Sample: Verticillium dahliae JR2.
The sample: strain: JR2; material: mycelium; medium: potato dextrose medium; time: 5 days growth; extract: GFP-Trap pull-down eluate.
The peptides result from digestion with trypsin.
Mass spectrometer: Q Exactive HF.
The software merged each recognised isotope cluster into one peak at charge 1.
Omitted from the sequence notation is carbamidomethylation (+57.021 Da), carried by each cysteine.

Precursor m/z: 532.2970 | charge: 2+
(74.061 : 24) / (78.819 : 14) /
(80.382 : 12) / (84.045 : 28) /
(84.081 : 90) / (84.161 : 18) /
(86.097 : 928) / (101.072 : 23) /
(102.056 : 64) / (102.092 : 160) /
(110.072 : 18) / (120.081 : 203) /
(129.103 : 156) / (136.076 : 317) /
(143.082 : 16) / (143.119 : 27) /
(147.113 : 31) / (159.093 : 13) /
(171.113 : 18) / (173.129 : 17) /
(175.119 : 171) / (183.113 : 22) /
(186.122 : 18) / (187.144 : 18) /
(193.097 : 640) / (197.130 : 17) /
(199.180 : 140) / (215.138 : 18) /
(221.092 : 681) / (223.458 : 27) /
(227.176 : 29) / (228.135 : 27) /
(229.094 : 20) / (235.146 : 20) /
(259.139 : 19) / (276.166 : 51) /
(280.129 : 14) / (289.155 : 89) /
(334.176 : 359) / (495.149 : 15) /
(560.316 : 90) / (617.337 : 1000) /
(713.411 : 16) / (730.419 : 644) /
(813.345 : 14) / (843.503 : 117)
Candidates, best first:
1. GYLLGGNLTR - 99%
Modifications: none
Explained intensity: 83%
Cleavages seen: 6 of 9
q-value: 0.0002
Order not shown by the fragments: G1-Y2, G6-L8
Ions assigned: [(617.337, "y6"), (86.097, "imm. L/I"), (221.092, "b2"), (730.419, "y7"), (193.097, "a2"), (334.176, "b3"), (136.076, "imm. Y"), (175.119, "y1"), (199.180, "LL-CO internal"), (843.503, "y8"), (560.316, "y5"), (276.166, "y2"), (227.176, "LL internal"), (228.135, "NL internal"), (143.119, "LG-CO internal"), (74.061, "imm. T"), (229.094, "GGN internal"), (259.139, "y2-NH3"), (171.113, "LG internal"), (187.144, "LT-CO internal"), (215.138, "LT internal"), (197.130, "LT-H2O internal")]